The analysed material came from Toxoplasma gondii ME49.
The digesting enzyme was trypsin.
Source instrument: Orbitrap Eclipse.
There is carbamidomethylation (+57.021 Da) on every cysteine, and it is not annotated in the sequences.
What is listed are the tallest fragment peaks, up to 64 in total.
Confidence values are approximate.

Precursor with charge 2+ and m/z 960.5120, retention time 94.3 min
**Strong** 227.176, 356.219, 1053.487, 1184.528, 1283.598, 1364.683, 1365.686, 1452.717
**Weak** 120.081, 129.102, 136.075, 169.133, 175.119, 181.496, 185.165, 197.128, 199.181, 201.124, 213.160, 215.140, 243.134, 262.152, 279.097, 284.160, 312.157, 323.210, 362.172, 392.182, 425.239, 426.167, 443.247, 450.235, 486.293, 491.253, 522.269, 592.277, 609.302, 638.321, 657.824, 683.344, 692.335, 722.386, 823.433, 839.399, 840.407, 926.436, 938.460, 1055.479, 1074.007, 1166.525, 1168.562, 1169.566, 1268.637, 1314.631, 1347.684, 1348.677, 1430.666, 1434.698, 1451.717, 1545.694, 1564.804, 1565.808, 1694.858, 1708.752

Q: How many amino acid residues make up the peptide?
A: 18 amino acid residues.

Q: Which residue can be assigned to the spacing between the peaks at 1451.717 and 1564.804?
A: Spacing 113.087 -> leucine or isoleucine (L/I), residue mass 113.084.

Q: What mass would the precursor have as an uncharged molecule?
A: Applying (m/z − 1.00728) × 2 yields 1919.009 Da.

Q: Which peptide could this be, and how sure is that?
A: ILEISPVLESFGNASTSR (confidence 99%)

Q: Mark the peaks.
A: 175.119 = y1 +R, 262.152 = y2 +S, 450.235 = y4 +ST, 692.335 = y7 +GNA, 839.399 = y8 +F, 926.436 = y9 +S, 1055.479 = y10 +E, 1168.562 = y11 +L, 1364.683 = y13 +PV, 1451.717 = y14 +S, 1564.804 = y15 +I, 227.176 = b2 +IL, 356.219 = b3 +E, 1434.698 = y14-NH3, 199.181 = a2, 284.160 = int SPV, 120.081 = immonium F, 840.407 = y8 M+1, 1169.566 = y11 M+1

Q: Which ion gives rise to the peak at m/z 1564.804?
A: m/z 1564.804, ion y15, the last 15 residues (ISPVLESFGNASTSR), charge 1+.

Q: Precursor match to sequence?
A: That is an error of +4.9 ppm, since the calculated m/z is 960.5073.